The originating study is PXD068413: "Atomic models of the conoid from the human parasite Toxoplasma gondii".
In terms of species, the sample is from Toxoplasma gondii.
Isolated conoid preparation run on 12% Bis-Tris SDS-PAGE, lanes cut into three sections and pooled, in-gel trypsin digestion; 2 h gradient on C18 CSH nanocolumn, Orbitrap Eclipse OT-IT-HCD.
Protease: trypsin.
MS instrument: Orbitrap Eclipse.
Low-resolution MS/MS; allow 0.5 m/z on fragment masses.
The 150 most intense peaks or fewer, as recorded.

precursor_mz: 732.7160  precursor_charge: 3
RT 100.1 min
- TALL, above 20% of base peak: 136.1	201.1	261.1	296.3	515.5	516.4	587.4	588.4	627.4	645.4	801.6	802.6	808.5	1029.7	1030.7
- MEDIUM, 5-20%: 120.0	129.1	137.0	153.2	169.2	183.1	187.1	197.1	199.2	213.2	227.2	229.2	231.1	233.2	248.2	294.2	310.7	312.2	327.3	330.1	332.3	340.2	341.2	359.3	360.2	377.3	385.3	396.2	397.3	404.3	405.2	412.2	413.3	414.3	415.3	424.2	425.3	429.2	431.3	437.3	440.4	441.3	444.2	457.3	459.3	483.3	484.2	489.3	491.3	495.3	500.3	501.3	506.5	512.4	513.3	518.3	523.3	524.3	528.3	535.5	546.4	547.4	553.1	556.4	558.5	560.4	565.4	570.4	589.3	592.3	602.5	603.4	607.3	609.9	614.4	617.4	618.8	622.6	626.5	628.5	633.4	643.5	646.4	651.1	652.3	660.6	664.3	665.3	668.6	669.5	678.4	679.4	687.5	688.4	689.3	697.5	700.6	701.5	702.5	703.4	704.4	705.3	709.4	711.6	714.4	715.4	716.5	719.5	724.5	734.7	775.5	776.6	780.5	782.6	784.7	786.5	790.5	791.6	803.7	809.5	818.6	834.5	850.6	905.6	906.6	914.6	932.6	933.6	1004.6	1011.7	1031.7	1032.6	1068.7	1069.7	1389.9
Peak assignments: 248.2 (y2), 377.3 (y3), 587.4 (y5), 700.6 (y6), 801.6 (y7), 932.6 (y8), 1029.7 (y9), 515.5 (y9(2+)), 776.6 (y13(2+)), 187.1 (b2), 546.4 (b5), 645.4 (b6), 808.5 (b7), 905.6 (b8), 1068.7 (b9), 359.3 (y3-18), 570.4 (y5-17), 914.6 (y8-18), 169.2 (b2-18), 332.3 (b3-18), 528.3 (b5-18), 627.4 (b6-18), 790.5 (b7-18), 617.4 (a6), 780.5 (a7), 136.1 (immonium Y), 588.4 (y5+i), 701.5 (y6+i), 809.5 (b7+i), 933.6 (y8+i), 1030.7 (y9+i), 1069.7 (b9+i)
First choice: EGYPVVYPYVPMTLPIETK
Estimated confidence: 0.99
Theoretical neutral mass: 2195.1224 Da | Precursor error: +1.7 ppm | Explained intensity: 38% | Bonds covered: 13 of 18 | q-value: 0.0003 | Protein: Uncharacterized protein (TGME49_226570, A0A125YGY9)